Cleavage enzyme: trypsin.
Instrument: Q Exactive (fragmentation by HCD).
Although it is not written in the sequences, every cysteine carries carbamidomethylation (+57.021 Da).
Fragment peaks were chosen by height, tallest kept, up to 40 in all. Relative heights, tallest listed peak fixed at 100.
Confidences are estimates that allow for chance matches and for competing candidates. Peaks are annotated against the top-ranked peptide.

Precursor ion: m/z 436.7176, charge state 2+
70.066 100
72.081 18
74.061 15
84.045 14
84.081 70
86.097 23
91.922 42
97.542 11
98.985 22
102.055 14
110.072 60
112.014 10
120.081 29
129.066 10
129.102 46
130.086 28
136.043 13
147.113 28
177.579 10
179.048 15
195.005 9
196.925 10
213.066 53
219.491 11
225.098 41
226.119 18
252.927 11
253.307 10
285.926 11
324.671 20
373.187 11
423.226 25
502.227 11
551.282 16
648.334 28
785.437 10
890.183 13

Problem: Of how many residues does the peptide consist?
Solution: Peptide length = 7 residues.

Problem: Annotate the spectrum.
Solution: 147.113 [y1], 423.226 [y3], 551.282 [y4], 648.334 [y5], 324.671 [y5^2+], 225.098 [b2], 129.102 [y1-H2O], 130.086 [y1-NH3], 226.119 [int. PQ], 373.187 [int. PQF], 502.227 [int. PQFE], 70.066 [imm P], 84.045 [imm E-H2O], 84.081 [imm K-NH3], 102.055 [imm E], 110.072 [imm H], 120.081 [imm F]

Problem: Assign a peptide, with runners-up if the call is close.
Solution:
- SHPQFEK (confidence 0.95)

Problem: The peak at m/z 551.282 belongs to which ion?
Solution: m/z 551.282: y4, the last 4 residues (QFEK), charge 1+.

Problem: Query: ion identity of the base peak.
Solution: The peak at m/z 70.066 belongs to imm P, i.e. the immonium ion of proline.